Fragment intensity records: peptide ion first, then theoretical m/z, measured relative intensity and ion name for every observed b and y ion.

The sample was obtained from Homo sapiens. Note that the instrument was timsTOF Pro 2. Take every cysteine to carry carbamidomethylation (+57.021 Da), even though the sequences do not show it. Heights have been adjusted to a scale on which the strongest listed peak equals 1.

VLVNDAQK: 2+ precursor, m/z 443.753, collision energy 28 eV
(213.160,0.063) [b2+]
(275.171,0.077) [y2+]
(312.228,0.050) [b3+]
(346.208,0.230) [y3+]
(461.235,0.098) [y4+]
(541.298,0.067) [b5+]
(575.278,0.621) [y5+]
(612.335,0.067) [b6+]
(674.347,1.000) [y6+]
(787.431,0.376) [y7+]

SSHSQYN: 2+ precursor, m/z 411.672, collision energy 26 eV
(296.124,0.891) [y2+]
(312.130,0.655) [b3+]
(399.162,0.782) [b4+]
(527.221,1.000) [b5+]
(690.284,0.200) [b6+]

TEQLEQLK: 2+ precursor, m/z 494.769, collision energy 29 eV
(231.098,0.229) [b2+]
(260.197,0.543) [y2+]
(359.156,0.105) [b3+]
(388.255,0.124) [y3+]
(472.240,0.495) [b4+]
(517.298,1.000) [y4+]
(630.382,0.628) [y5+]
(758.441,0.838) [y6+]
(887.483,0.276) [y7+]

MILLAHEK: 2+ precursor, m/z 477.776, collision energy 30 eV
(245.132,0.084) [b2+]
(276.155,0.135) [y2+]
(358.216,0.200) [b3+]
(413.214,0.731) [y3+]
(471.300,0.076) [b4+]
(484.251,0.931) [y4+]
(542.337,0.098) [b5+]
(597.336,1.000) [y5+]
(710.420,0.666) [y6+]
(823.504,0.127) [y7+]